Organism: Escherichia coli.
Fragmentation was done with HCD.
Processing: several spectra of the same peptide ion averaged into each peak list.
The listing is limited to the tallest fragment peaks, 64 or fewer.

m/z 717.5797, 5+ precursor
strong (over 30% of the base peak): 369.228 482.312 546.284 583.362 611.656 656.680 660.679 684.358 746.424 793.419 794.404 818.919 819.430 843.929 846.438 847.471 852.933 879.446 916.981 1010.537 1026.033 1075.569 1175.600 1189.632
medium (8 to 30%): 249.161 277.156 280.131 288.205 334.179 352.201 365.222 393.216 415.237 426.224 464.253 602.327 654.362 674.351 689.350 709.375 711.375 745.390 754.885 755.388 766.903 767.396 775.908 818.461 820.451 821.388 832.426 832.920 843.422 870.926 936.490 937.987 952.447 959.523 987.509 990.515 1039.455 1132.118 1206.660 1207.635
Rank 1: KTTGDKQAFHSAHVQPVFAVLDPVYTYTLPPR, probability 0.90
PTMs: none; Molecular formula: C166H251N43O46; Monoisotopic mass: 3582.8623 Da; Explained intensity: 57%; Bond coverage: 14 of 31; Protein: NADPH-dependent aldehyde reductase YqhD (yqhD, Q46856)
Assignments: {"y3": 369.228, "b19^3": 684.358, "y8": 1010.537, "y5": 583.362, "b19^2": 1026.033, "b15^2 13C": 819.430, "y7": 847.471, "b15^2": 818.919, "y6": 746.424, "b22^2": 1189.632, "b18^3": 660.679, "b20^2": 1075.569, "b17^3": 611.656, "b22^3": 793.419, "b15^3": 546.284, "y4": 482.312, "b17^2": 916.981, "b18^2": 990.515, "b14^2 13C": 755.388, "b14^2": 754.885, "y10": 1206.660, "y3-NH3": 352.201, "y12-NH3^2": 709.375, "b21^2": 1132.118, "y7-H2O^2": 415.237}